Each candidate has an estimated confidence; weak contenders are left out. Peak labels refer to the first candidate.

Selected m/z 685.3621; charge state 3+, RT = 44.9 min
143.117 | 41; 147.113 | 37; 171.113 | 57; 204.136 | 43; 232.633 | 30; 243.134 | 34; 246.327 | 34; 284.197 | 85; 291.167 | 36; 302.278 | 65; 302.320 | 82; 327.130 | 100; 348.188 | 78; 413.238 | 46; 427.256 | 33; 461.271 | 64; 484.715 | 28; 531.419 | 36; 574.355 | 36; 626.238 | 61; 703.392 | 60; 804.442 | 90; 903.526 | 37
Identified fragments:
| m/z | ion |
|---|---|
| 147.113 | y(1) |
| 204.136 | y(2) |
| 291.167 | y(3) |
| 348.188 | y(4) |
| 461.271 | y(5) |
| 574.355 | y(6) |
| 703.392 | y(7) |
| 804.442 | y(8) |
| 903.526 | y(9) |
| 171.113 | b(2) |
| 284.197 | b(3) |
| 143.117 | a(2) |
| 243.134 | LE internal |
| 327.130 | PND internal |
| 413.238 | EIIG internal |
| 427.256 | AILE internal |
| 626.238 | PNDPSD internal |
Matches:
* VAILEPNDPSDVTEIIGSGK - near certain
Elemental formula: C89H148N22O33
Precursor mass error: +3.2 ppm
Matched intensity: 77%
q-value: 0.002

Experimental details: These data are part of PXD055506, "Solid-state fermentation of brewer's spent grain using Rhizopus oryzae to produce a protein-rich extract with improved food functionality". Organisms in this study: Hordeum vulgare and Rhizopus arrhizus. Proteins extracted in iST PreOmics Lyse buffer with focused ultrasonication, digested with the iST PreOmics kit; LC-MS/MS on a Q Exactive HF. The sample: treatment: solid-state fermentation with Rhizopus oryzae; material: brewer's spent grain. Digestion: trypsin. Instrument: Q Exactive HF, HCD.